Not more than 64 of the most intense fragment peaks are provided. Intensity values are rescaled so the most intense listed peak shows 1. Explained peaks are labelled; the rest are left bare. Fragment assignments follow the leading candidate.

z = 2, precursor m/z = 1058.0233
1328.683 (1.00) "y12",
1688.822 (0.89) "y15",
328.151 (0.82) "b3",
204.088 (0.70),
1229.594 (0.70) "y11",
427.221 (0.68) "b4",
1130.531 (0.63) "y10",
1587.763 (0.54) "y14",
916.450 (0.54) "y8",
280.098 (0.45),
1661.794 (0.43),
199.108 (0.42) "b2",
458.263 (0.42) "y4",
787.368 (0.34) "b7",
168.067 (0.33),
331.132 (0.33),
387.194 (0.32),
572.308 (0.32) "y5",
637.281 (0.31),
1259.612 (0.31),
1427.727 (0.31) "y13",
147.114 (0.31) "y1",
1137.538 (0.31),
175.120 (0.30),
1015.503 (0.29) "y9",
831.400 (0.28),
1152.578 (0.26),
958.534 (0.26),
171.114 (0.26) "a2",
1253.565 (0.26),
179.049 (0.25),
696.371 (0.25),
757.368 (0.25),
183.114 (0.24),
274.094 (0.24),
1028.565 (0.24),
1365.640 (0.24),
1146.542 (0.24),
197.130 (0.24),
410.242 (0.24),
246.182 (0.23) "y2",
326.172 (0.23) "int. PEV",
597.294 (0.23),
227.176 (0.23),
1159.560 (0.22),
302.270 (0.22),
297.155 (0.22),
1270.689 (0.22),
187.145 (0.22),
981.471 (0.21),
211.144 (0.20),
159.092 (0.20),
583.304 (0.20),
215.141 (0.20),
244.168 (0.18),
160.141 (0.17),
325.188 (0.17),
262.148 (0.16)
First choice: TPEVTC[+57.0215]VVVDVSQENPDVK
Reliability: 99%
Chemical formula: C89H147N23O34S; Calculated mass: 2114.0202 Da; Matched intensity: 46%; Bonds covered: 14 of 18; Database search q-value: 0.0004; Measured neutral mass: 2114.032 Da

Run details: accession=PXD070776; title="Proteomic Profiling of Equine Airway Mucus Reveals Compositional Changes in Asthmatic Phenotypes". Species sampled: Equus caballus. Proteins were cut into peptides with trypsin. Acquisition: HCD on Q Exactive HF.